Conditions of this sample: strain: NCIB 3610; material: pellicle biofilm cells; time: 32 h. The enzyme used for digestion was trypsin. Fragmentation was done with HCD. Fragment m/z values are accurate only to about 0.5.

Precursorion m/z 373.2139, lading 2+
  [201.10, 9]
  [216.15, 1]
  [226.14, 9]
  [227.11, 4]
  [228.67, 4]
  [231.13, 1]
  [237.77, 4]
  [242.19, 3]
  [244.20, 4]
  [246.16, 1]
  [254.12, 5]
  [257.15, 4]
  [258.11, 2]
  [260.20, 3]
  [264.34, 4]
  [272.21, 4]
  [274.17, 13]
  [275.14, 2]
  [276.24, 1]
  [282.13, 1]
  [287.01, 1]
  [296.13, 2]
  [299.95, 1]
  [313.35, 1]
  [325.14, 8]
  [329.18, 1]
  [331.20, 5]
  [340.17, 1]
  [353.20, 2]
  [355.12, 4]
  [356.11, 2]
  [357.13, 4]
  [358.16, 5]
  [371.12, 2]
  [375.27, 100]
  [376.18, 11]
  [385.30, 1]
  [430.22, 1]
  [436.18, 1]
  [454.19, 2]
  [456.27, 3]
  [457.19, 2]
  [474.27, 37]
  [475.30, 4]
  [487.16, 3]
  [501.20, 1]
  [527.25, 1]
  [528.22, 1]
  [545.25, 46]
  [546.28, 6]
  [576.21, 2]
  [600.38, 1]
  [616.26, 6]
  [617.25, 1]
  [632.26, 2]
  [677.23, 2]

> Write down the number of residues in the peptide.
It contains 7 residues.

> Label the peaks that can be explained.
y2 = 274.17, y3 = 375.27, y4 = 474.27, y4++ = 237.77, y5 = 545.25, b2 = 201.10, b3 = 272.21, y2-NH3 = 257.15, y3-H2O = 357.13, y3-NH3 = 358.16, y4-H2O = 456.27, b3-H2O = 254.12, b4-H2O = 353.20, a3 = 244.20, y3 M+1 = 376.18, y4 M+1 = 475.30, y5 M+1 = 546.28

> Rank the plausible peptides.
EAAVTVR (very high, 99%)

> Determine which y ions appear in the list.
y2, y3, y4 and y5.